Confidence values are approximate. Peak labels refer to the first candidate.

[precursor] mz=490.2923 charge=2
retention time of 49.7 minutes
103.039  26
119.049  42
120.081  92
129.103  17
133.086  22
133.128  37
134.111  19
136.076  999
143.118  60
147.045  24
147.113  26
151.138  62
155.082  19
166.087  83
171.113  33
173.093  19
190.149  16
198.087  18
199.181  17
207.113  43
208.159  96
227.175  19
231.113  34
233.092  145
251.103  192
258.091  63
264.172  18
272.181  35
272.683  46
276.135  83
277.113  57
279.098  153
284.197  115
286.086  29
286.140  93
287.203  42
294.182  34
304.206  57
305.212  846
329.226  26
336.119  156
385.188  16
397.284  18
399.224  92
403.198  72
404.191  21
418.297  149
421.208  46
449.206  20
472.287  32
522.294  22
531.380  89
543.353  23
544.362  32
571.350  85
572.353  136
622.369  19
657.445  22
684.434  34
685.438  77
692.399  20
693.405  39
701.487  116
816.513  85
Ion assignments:
mz,ion
151.14,y1+ +K(+4.03)
208.16,y2+ +G
305.21,y3+ +P
418.30,y4+ +L
531.38,y5+ +I
701.49,y7+ +GI
816.51,y8+ +D
279.10,b2+ +YD
336.12,b3+ +G
449.21,b4+ +I
133.13,y1-H2O+
134.11,y1-NH3+
190.15,y2-H2O+
287.20,y3-H2O+
251.10,a2+
421.21,a4+
143.12,GI-CO internal
155.08,PG internal
171.11,GI internal
199.18,II-CO internal
227.18,II internal
284.20,GII internal
286.14,DGI internal
397.28,GIIL internal
399.22,DGII internal
136.08,immonium Y
Match: YDGIILPGK(+4.03) (very high, 99%)
Mods: a SILAC label on K9
Formula: C46H70[2H]4N10O13
Explained intensity: 68%
Bond coverage: 8 of 8

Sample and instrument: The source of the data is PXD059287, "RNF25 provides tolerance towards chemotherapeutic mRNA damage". Organism of origin: Homo sapiens. The sample: strain: HAP1; material: cells; dose: 5 µM; time: 4 hours; extract: diGly (ubiquitin remnant) peptide enrichment. The enzyme used for digestion was trypsin. The instrument was Q Exactive Plus, and the fragmentation method was HCD.